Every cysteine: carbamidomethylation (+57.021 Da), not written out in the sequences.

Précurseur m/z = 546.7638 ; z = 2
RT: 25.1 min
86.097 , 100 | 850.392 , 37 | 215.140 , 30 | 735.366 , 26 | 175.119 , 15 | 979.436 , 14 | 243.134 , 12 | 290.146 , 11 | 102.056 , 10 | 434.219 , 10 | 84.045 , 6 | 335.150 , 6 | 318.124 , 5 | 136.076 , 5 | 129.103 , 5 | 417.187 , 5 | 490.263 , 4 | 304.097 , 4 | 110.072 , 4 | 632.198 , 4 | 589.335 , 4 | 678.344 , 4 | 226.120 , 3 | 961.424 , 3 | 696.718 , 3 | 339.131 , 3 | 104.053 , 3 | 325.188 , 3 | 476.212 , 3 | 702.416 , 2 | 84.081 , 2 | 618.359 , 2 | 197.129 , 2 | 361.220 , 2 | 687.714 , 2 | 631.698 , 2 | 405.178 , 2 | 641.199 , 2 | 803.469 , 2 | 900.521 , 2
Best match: IEDGMLVCR, secure
Mods: only the fixed ones; Elemental formula: C44H77N13O15S2; Monoisotopic mass: 1091.5104 Da; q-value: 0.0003; Observed mass: 1091.513 Da; Order not fixed by the main ion series: M5-L6
Annotation:
84.045  E-H2O immonium
86.097  L/I immonium
102.056  E immonium
104.053  M immonium
175.119  y1
215.140  a2
243.134  b2
304.097  int. DGM
318.124  y2-NH3
335.150  y2
434.219  y3
678.344  y5
735.366  y6
850.392  y7
961.424  y8-H2O
979.436  y8
Looks chimeric with: KVPQVSTPTLVEVSR, charge 3, m/z 547.32; its peaks: y3 361.220, y4 490.263, y5 589.335, y6 702.416, y7 803.469, y8 900.521

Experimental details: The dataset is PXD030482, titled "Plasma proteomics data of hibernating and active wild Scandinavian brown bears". This sample is of Ursus arctos arctos origin. Sample details: material: blood plasma (EDTA); extract: 50K MWCO filter permeate. The digestion used trypsin. Acquisition: HCD on Q Exactive HF.